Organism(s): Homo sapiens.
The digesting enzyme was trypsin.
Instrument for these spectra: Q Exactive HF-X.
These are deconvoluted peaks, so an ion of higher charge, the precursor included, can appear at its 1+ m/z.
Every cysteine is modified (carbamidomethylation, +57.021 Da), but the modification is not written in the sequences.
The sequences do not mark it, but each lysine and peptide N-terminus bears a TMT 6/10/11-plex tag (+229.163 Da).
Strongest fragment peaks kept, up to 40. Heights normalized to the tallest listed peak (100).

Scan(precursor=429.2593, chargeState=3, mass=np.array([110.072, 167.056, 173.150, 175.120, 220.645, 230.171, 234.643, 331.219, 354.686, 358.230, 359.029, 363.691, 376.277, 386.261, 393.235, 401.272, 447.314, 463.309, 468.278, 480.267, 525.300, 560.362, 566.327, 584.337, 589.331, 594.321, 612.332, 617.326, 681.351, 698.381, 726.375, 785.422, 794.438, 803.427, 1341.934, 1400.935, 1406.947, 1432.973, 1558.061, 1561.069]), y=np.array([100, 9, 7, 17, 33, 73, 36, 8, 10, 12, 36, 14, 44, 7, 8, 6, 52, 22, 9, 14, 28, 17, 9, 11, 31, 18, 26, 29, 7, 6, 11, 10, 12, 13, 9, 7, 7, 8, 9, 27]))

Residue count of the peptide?
8 residues long.

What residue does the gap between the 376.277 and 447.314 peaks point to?
The observed gap, 71.037, agrees with the residue mass of alanine (A), 71.037.

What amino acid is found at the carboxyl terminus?
Lysine, K.

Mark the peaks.
376.277 [y1]; 447.314 [y2]; 331.219 [b1]; 468.278 [b2]; 234.643 [b2++]; 525.300 [b3]; 612.332 [b4]; 726.375 [b5]; 363.691 [b5++]; 594.321 [b4-H2O]; 354.686 [b5-H2O++]; 584.337 [a4]; 698.381 [a5]; 110.072 [immonium H]; 230.171 [cleaved tag]

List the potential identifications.
THGSNIAK 99%

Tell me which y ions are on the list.
y1 and y2.

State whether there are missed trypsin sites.
Missed cleavages: none.

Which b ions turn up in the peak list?
b1, b2, b3, b4 and b5.